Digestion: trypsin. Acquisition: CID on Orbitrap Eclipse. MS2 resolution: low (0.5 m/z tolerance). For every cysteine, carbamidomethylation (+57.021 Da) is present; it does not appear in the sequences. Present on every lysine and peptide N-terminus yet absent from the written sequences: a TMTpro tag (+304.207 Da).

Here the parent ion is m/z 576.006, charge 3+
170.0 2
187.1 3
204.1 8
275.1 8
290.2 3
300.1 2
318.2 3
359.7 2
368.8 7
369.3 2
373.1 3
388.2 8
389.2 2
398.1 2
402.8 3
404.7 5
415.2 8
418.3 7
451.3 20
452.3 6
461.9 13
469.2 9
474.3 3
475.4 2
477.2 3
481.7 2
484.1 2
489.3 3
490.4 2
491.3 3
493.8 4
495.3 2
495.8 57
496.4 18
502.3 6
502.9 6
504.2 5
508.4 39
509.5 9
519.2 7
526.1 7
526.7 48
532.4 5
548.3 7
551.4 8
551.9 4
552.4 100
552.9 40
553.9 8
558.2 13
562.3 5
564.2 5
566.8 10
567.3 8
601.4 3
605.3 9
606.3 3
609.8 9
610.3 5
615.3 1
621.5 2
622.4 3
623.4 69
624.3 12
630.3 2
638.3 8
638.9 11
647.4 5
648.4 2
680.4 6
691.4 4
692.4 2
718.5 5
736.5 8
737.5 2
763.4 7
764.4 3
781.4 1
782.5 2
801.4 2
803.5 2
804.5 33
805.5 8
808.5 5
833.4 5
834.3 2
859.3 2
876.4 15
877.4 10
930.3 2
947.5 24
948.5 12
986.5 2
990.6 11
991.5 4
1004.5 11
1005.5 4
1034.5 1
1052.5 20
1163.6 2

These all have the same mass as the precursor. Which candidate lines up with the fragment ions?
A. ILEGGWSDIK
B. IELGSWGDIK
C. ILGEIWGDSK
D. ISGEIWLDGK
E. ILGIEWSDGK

It is D, ISGEIWLDGK. Series b and y, matched ions: 4 for A, 8 for B, 2 for C, 11 for D and 4 for E.

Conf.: firm, 99%
Assigned peaks:
368.8  y4++
402.8  b5++
418.3  b1
451.3  y1
452.3  y1 isotope
461.9  y5++
495.8  b6++
508.4  y2
509.5  y2 isotope
552.4  b7++
562.3  b3
605.3  y3-H2O
606.3  y3-H2O isotope
609.8  b8++
623.4  y3
624.3  y3 isotope
638.3  b9++
691.4  b4
692.4  b4 isotope
718.5  y4-H2O
736.5  y4
737.5  y4 isotope
804.5  b5
805.5  b5 isotope
990.6  b6
991.5  b6 isotope